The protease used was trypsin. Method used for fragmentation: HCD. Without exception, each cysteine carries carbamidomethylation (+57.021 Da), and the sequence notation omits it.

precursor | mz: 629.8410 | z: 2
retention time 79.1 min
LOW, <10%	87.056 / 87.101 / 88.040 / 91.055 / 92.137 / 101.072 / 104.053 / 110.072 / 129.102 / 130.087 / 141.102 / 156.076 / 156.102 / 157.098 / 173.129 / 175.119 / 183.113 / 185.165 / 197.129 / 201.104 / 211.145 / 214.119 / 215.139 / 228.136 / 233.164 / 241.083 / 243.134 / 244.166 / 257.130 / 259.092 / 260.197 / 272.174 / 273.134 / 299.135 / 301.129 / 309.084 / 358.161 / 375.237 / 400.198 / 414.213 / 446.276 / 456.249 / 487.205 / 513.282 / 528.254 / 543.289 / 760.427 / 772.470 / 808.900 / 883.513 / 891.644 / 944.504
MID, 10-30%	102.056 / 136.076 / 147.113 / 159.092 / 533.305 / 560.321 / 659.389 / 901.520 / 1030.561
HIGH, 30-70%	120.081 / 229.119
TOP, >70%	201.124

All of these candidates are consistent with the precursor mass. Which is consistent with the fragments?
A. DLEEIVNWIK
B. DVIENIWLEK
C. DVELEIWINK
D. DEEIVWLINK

A
Ion matches (b and y): 11 for A, 1 for B, 2 for C and 3 for D.

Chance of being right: 99%
Peaks accounted for:
* 201.124 = a2
* 229.119 = b2
* 659.389 = y5
* 147.113 = y1
* 901.520 = y7
* 560.321 = y4
* 159.092 = imm. W
* 102.056 = imm. E
* 1030.561 = y8
* 260.197 = y2
* 130.087 = y1-NH3
* 487.205 = b4
* 129.102 = y1-H2O
* 772.470 = y6
* 400.198 = VNW internal
* 358.161 = b3
* 259.092 = EE internal
* 446.276 = y3
* 243.134 = LE internal
* 215.139 = LE-CO internal
* 88.040 = a1
* 87.056 = imm. N
* 301.129 = NW internal
* 414.213 = NWI internal
* 214.119 = VN internal
* 241.083 = EE-H2O internal
* 456.249 = EIVN internal
* 543.289 = y4-NH3
* 883.513 = y7-H2O
* 273.134 = NW-CO internal
* 513.282 = IVNW internal